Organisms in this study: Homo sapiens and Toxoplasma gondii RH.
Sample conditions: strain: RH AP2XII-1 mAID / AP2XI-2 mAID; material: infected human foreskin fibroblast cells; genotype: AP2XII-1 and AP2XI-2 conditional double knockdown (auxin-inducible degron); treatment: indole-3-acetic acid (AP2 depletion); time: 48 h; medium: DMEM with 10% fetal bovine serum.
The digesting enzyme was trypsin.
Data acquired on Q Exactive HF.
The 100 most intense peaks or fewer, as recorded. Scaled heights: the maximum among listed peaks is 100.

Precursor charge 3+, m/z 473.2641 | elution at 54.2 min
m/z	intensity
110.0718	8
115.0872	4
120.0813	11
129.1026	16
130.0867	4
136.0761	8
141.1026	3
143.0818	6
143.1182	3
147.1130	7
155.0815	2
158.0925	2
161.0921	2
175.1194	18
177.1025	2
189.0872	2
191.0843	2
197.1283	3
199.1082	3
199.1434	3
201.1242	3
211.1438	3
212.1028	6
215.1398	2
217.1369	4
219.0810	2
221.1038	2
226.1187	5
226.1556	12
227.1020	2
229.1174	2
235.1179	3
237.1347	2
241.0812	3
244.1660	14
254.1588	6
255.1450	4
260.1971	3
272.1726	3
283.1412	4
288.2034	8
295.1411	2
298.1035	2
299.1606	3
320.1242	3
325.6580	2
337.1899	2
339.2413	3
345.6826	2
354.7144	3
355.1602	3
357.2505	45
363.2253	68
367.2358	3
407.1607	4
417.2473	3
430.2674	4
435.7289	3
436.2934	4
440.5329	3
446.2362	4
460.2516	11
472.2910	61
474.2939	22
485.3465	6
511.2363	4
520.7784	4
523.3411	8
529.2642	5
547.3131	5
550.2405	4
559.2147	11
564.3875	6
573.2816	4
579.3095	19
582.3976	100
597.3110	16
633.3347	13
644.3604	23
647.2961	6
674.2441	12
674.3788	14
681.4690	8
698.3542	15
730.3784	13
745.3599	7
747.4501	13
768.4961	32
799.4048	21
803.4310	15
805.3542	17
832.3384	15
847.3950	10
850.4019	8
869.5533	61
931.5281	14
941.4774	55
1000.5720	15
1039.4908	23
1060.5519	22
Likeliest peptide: AATSSMTSVPKPLK
Probability correct: 0.99
Precursor error: +4.1 ppm
Share of listed intensity explained: 30%
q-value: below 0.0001
Precursor neutral mass: 1416.770 Da
Labelled peaks:
* 147.11 = y(1)
* 260.20 = y(2)
* 357.25 = y(3)
* 485.35 = y(4)
* 582.40 = y(5)
* 681.47 = y(6)
* 768.50 = y(7)
* 869.55 = y(8)
* 143.08 = b(2)
* 129.10 = y(1)-H2O
* 130.09 = y(1)-NH3
* 339.24 = y(3)-H2O
* 579.31 = y(11)-NH3++
* 226.12 = b(3)-H2O
* 115.09 = a(2)
* 407.16 = int. TSSM
* 436.29 = int. PKPL